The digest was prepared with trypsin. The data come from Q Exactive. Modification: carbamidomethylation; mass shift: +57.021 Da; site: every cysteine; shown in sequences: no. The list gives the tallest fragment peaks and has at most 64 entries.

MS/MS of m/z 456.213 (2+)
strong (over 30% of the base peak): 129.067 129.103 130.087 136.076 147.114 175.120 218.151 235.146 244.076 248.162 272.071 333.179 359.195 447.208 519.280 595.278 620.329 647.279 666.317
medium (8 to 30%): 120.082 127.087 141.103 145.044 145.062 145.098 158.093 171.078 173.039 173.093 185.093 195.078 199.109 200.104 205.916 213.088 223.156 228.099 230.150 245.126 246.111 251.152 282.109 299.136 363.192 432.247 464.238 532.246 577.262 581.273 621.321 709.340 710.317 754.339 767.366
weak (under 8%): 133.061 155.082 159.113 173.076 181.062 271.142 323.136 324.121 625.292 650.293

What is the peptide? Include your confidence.
SGTAMTDTK
ID confidence: 99%

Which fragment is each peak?
y(1)-H2O = 129.103 | y(1)-NH3 = 130.087 | b(2) = 145.062 | y(1) = 147.114 | b(3)-H2O = 228.099 | y(2)-H2O = 230.150 | b(3) = 246.111 | y(2) = 248.162 | b(4)-H2O = 299.136 | y(3) = 363.192 | precursor-H2O++ = 447.208 | y(4) = 464.238 | y(5) = 595.278 | y(6) = 666.317 | y(7) = 767.366

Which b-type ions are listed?
b2 and b3.